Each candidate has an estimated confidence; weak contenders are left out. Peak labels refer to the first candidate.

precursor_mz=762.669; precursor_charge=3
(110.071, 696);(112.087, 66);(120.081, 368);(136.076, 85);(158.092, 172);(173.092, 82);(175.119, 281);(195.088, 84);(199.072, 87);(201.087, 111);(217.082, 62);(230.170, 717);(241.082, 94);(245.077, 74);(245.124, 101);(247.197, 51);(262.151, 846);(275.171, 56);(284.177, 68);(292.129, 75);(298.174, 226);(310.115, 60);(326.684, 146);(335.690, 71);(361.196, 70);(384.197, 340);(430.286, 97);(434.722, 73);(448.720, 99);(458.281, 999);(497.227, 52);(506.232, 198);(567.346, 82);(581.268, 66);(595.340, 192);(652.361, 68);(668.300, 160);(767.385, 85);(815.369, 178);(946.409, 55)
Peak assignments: {"110.071": "H immonium", "112.087": "R-NH3 immonium", "120.081": "F immonium", "158.092": "y1-NH3", "175.119": "y1", "195.088": "int(HG)", "199.072": "int(DT-H2O)", "217.082": "int(DT)", "230.170": "whole tag", "245.077": "int(DE)", "245.124": "y2-NH3", "262.151": "y2", "292.129": "int(FSG)", "298.174": "b2 2+", "310.115": "int(HGD)", "326.684": "b3 2+", "384.197": "b4 2+", "430.286": "a1", "448.720": "b5 2+", "458.281": "b1", "497.227": "b6-H2O 2+", "506.232": "b6 2+", "567.346": "a2", "581.268": "y5", "595.340": "b2", "652.361": "b3", "668.300": "y6", "767.385": "b4", "815.369": "y7", "946.409": "y8"}
ID: [TMT6plex]-K[Succinyl]HGDEDTNNMFSGFDSR
Reliability: high
Alternative assignments: -
Modified residues: a TMT 6/10/11-plex tag on the N-terminus and succinylation on K1; Formula: C92[13C]4H141N26[15N]O36S; Matched intensity: 90%; Bond coverage: 12 of 16; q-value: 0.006; From protein: Cupin type-1 domain-containing protein (KIW84_032049, A0A9D4XTC5); Location: 205-221; Protein's organism: Pisum sativum; Residues the ladder does not order: T7-N9, G13-D15

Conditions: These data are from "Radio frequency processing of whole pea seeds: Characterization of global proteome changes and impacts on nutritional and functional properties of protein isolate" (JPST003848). The analysed material came from Lathyrus oleraceus subsp. oleraceus. The peptides come from proteins digested with trypsin. MS/MS on Q Exactive, fragmentation by HCD.